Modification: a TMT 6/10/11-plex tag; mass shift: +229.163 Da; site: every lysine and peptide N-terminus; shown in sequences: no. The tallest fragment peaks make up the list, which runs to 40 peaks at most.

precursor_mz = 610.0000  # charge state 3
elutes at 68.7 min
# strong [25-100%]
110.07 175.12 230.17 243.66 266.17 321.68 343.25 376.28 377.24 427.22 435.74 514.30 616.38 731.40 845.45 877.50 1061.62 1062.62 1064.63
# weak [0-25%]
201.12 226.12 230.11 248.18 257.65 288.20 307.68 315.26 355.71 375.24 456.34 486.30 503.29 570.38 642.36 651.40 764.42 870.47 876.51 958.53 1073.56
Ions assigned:
175.12  y1
288.20  y2
375.24  y3
503.29  y4
616.38  y5
731.40  y6
845.45  y7
958.53  y8
1073.56  y9
377.24  b1
514.30  b2
257.65  b2++
642.36  b3
321.68  b3++
870.47  b5
435.74  b5++
427.22  b5-NH3++
486.30  a2
201.12  internal SI
110.07  immonium H
230.17  intact tag
Peptide matches:
- FHQLDINDLQSIR (confident)
Chemical formula: C78[13C]4H131N22[15N]O24 | Precursor mass error: -3.3 ppm | Bonds covered: 12 of 12 | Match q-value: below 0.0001 | Protein: Carbonyl reductase (NADPH) (LOC100061787, A0A3Q2IFZ6) | Residues: 59-71 | Observed mass: 1826.978 Da | Stretches of unproven order: none

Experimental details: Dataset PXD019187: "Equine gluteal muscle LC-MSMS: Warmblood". organism=Equus caballus. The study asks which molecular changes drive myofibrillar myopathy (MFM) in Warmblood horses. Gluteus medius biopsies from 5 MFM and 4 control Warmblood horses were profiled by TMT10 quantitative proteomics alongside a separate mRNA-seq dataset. Recorded for this sample: strain: Warmblood; material: gluteus medius muscle; mixed groups: myofibrillar myopathy and control horses in one TMT10 set; extract: RIPA buffer protein extract, tryptic peptides. Digestion enzyme: trypsin. Run on Q Exactive HF.